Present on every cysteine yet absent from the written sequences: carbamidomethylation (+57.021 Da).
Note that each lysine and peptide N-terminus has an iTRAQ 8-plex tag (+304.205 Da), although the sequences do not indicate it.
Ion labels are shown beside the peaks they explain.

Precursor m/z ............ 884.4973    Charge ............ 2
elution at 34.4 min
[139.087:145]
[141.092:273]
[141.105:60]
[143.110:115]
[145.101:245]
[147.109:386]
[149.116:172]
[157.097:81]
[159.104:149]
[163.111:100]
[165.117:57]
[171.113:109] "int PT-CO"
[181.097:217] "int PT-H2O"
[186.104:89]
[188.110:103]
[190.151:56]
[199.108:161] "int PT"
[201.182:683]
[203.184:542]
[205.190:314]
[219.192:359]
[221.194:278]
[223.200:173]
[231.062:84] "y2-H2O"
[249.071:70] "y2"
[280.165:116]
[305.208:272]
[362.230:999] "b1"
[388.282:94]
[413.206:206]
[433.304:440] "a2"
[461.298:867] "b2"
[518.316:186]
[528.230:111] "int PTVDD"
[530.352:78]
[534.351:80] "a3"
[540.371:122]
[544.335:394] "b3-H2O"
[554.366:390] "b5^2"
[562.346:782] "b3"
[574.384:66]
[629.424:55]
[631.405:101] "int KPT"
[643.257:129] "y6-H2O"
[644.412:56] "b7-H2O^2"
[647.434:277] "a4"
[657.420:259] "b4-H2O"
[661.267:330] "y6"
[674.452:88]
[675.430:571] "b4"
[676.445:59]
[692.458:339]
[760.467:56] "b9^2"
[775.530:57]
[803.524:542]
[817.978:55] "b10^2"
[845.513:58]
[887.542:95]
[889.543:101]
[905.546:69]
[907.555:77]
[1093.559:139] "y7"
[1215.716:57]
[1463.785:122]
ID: GVTIKPTVDDD
Probability correct: 99%
Mods: only the fixed ones | Molecular formula: C63[13C]14H130N18[15N]2O26 | Theoretical neutral mass: 1766.9876 Da | Share of listed intensity explained: 48% | Bonds covered: 7 of 10 | Source protein: Eukaryotic translation initiation factor 2 subunit 3 (EIF2S3B, A0A452DQ55) | Protein positions: 462-472 | Protein's organism: Capra hircus

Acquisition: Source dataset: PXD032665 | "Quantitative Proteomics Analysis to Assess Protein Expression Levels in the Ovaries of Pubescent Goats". Source species: Capra hircus. Proteins were cut into peptides with trypsin. MS/MS acquired on Q Exactive HF.